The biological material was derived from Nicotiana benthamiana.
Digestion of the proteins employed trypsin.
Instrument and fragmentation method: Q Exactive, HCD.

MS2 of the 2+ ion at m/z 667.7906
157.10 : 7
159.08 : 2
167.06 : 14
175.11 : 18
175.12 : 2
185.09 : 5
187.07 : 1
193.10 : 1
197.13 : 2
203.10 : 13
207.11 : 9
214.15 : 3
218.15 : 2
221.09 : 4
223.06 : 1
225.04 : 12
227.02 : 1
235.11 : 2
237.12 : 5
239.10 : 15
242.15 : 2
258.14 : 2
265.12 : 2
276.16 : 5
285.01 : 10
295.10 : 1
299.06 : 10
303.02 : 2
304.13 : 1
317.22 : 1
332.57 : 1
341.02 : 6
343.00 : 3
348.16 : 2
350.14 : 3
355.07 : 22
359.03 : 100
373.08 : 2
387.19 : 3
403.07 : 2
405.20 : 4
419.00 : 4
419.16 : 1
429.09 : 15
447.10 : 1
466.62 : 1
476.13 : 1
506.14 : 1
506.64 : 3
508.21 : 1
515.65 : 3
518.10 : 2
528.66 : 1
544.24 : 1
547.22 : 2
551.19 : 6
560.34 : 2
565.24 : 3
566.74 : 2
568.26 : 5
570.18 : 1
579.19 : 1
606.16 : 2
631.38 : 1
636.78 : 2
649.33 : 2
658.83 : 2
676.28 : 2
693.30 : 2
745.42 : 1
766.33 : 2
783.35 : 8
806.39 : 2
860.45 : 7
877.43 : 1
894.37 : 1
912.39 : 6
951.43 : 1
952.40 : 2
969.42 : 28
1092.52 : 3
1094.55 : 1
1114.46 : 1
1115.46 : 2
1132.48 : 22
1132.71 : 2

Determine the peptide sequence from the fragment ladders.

The precursor ion (m/z 667.7906, charge 2+) has a neutral mass of 1333.567 Da.

Here is the y series, read from the C-terminus and starting from water plus a proton (19.018):
y2 276.16: +257.14 = a gap that fits E + K, or R + T (order open)
y3 405.20: +129.04 = E
y4 568.26: +163.06 = Y
y6 783.35: +215.09 = a gap that fits N + T, or Q + S (order open)
y7 912.39: +129.04 = E
y8 969.42: +57.03 = G
y9 1132.48: +163.06 = Y
MH+ - last y ion: 202.09 = a gap that fits A + M, or T + T (order open)

What the steps support is <202.09>YGE<215.09>YE<257.14>; they leave the rest open.

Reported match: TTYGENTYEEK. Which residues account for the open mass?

202.09: TT, 202.095 by calculation
215.09: NT, 215.091 by calculation
257.14: EK, 257.138 by calculation
Its calculated mass is 1333.567 Da, and the precursor gives 1333.567.

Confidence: secure
Peak annotations: 175.11 a2 | 185.09 b2-H2O | 203.10 b2 | 258.14 y2-H2O | 276.16 y2 | 348.16 b3-H2O | 350.14 YGE internal | 387.19 y3-H2O | 405.20 y3 | 508.21 ENTY internal | 566.74 y9++ | 568.26 y4 | 766.33 y6-NH3 | 783.35 y6 | 912.39 y7 | 969.42 y8 | 1114.46 y9-H2O | 1115.46 y9-NH3 | 1132.48 y9